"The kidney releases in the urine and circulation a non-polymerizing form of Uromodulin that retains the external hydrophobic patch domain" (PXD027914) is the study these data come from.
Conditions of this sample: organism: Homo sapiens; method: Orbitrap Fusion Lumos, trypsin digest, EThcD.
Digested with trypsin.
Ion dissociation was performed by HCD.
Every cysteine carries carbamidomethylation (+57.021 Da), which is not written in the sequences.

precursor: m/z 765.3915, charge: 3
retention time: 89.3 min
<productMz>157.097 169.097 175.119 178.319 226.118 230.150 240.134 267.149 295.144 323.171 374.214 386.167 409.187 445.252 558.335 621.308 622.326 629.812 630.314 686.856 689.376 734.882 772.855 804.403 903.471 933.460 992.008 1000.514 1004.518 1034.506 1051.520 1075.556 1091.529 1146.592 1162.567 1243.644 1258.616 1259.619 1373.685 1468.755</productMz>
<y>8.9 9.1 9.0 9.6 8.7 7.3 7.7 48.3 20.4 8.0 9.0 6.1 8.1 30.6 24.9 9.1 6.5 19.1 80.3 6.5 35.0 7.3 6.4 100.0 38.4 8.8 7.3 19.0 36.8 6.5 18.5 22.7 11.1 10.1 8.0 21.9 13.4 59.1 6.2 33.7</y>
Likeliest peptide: FFNSTTKPGAPAATVDMLAQAR 99%
Chemical formula: C101H160N28O31S
Theoretical neutral mass: 2293.1525 Da
Stretches of unproven order: S4-K7, P8-A10, Q20-A21
What each peak is: 169.097 [internal AP], 175.119 [y1], 226.118 [internal PGA], 230.150 [internal TK], 240.134 [internal APA], 267.149 [a2], 295.144 [b2], 323.171 [internal PGAP], 374.214 [y3], 409.187 [b3], 445.252 [y4], 558.335 [y5], 622.326 [y12²⁺], 689.376 [y6], 734.882 [y15²⁺], 804.403 [y7], 903.471 [y8], 992.008 [y20-NH3²⁺], 1000.514 [y20²⁺], 1004.518 [y9], 1051.520 [b10], 1075.556 [y10], 1146.592 [y11], 1243.644 [y12], 1373.685 [b14-H2O], 1468.755 [y15]